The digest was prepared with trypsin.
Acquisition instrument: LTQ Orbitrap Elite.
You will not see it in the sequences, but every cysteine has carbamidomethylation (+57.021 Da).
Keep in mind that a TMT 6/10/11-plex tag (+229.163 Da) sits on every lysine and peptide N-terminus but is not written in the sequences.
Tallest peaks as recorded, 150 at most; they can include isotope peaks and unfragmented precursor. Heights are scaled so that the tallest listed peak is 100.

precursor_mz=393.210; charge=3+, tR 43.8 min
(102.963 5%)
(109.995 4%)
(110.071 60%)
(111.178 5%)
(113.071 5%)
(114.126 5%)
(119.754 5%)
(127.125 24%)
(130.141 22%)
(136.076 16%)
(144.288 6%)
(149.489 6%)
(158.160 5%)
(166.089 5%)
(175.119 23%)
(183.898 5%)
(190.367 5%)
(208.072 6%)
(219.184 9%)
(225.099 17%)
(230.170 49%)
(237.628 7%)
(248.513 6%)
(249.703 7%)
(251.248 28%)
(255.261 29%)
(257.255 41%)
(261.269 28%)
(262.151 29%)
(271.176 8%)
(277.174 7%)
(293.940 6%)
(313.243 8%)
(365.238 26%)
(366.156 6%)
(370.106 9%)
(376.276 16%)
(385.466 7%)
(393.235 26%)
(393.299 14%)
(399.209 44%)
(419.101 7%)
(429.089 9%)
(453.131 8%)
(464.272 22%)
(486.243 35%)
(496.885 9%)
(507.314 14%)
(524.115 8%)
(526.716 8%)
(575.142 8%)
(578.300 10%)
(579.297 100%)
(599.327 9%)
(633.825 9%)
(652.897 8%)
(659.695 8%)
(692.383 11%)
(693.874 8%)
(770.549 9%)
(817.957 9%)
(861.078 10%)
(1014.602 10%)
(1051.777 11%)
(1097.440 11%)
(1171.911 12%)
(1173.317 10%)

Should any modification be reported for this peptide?
No, none to report.

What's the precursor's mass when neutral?
Mass (neutral) 1176.608 Da, computed as (m/z − 1.00728) × 3.

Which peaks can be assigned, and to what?
ion	m/z
y(1) +R	175.119
y(2) +S	262.151
y(3) +H	399.209
y(4) +S	486.243
y(5) +L	599.327
b(2) +YA	464.272
b(3) +D	579.297
b(4) +L	692.383
a(1)	365.238
int. SH	225.099
immonium H	110.071
immonium Y	136.076
cleaved tag	230.170
tag reporter	127.125
tag reporter	130.141

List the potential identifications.
YADLSHSR - very high